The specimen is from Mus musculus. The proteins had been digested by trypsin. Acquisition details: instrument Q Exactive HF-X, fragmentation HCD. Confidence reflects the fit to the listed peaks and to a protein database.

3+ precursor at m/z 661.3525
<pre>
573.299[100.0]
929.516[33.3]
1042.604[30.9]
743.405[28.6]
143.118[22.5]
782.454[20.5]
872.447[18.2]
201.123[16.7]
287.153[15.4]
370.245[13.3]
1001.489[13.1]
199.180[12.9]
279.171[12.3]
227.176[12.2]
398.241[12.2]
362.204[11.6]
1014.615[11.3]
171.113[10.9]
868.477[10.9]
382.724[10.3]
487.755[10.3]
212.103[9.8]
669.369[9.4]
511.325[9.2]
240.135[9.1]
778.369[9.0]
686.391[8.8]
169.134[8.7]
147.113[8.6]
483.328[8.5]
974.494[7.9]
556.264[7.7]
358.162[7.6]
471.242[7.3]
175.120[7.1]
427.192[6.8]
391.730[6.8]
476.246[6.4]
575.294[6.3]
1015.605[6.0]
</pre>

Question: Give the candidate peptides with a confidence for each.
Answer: GLGGILLEDIEEGLPNSQK
Assignment confidence: confident

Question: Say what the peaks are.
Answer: y5 (573.299), y7 (743.405), a2 (143.118), y8 (872.447), y5++ (287.153), a5 (370.245), y9 (1001.489), int(IL-CO) (199.180), int(IL) (227.176), b5 (398.241), y3 (362.204), b2 (171.113), b9 (868.477), int(PN) (212.103), b6 (511.325), y1 (147.113), a6 (483.328), int(LED) (358.162), int(LLED) (471.242), int(PNSQ) (427.192), y4 (476.246)

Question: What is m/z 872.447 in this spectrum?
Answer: mz=872.447; ion=y8; description=the last 8 residues (EGLPNSQK), charge 1+

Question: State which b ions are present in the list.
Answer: b2, b5, b6 and b9.